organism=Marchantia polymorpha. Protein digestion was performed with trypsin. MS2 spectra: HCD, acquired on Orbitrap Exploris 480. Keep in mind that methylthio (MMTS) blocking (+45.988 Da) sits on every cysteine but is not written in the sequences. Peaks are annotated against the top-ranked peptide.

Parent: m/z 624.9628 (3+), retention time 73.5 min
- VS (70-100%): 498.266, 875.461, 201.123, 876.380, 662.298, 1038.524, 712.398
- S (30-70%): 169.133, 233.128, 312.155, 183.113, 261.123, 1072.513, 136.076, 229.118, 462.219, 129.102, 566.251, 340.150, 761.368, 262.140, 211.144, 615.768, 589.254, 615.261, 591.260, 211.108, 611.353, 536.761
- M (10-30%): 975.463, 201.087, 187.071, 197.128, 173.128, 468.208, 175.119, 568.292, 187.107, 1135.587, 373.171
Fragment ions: 129.102 [y1-H2O+] | 201.123 [a2+] | 211.108 [b2-H2O+] | 229.118 [b2+] | 262.140 [y2+] | 312.155 [int(PVD)] | 340.150 [b3-H2O+] | 373.171 [y3-H2O+] | 462.219 [y4+] | 468.208 [b5-H2O+] | 536.761 [y10++] | 591.260 [y5+] | 615.261 [b6+] | 662.298 [y6+] | 761.368 [y7+] | 975.463 [y9+] | 1072.513 [y10+]
Best match: EVEAGEVSPVDVAEAEDK
Estimated confidence: 0.99
Mods: none; Elemental formula: C78H125N19O34; Theoretical neutral mass: 1871.8636 Da; Error: +1.6 ppm; Backbone bonds with an ion: 9 of 17; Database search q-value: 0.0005; Protein's organism: Marchantia polymorpha; Neutral mass: 1871.867 Da; Stretches of unproven order: E1-V2, E3-E6, V7-S8, V10-D11, A15-E16, D17-K18
Probably mixed in: IPYYTLPPER [z=2] - 175.119 [y1+] | 211.144 [b2+] | 498.266 [y4+] | 611.353 [y5+] | 712.398 [y6+] | 875.461 [y7+] | 1038.524 [y8+]